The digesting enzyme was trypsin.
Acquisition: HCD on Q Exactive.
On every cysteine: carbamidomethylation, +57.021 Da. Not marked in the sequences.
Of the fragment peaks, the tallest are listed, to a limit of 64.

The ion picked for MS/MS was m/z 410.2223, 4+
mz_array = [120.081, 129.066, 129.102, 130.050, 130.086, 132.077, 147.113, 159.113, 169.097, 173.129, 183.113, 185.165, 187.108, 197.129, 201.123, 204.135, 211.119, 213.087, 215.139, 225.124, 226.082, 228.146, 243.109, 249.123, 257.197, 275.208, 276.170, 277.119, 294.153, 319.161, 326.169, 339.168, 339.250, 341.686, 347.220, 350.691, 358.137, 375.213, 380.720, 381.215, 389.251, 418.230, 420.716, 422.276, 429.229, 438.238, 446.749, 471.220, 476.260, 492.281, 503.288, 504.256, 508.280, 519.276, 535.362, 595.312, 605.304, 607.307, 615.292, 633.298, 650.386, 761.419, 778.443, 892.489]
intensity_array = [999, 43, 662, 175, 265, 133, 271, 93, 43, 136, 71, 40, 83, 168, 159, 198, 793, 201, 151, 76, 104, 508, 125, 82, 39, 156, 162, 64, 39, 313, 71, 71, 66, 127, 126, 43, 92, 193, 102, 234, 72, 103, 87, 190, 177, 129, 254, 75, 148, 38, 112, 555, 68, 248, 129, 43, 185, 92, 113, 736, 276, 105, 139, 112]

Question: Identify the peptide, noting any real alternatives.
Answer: ARFEELNQDLFKK
Estimated confidence: near certain
Close rivals: none found

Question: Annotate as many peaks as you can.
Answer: 147.113 y1+; 275.208 y2+; 422.276 y3+; 535.362 y4+; 650.386 y5+; 778.443 y6+; 892.489 y7+; 446.749 y7++; 503.288 y8++; 228.146 b2+; 375.213 b3+; 504.256 b4+; 633.298 b5+; 129.102 y1-H2O+; 130.086 y1-NH3+; 257.197 y2-H2O+; 761.419 y6-NH3+; 380.720 y6-H2O++; 381.215 y6-NH3++; 438.238 y7-NH3++; 211.119 b2-NH3+; 615.292 b5-H2O+; 347.220 a3+; 476.260 a4+; 605.304 a5+; 243.109 internal-NQ; 249.123 internal-FE-CO; 276.170 internal-FK; 277.119 internal-FE; 358.137 internal-NQD; 389.251 internal-LFK; 471.220 internal-LNQD; 120.081 immonium F

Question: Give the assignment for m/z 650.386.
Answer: m/z 650.386 is due to y5+, that is, the last 5 residues (DLFKK), charge 1+.

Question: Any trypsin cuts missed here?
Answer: Missed cleavages: 2; C-terminal to R2 and K12.

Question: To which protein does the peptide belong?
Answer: Uncharacterized protein (NEMVEDRAFT_v1g189485, A7SG65), residues 300 to 312.

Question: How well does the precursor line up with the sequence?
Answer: The calculated value is m/z 410.2216, and the resulting error is +1.7 ppm.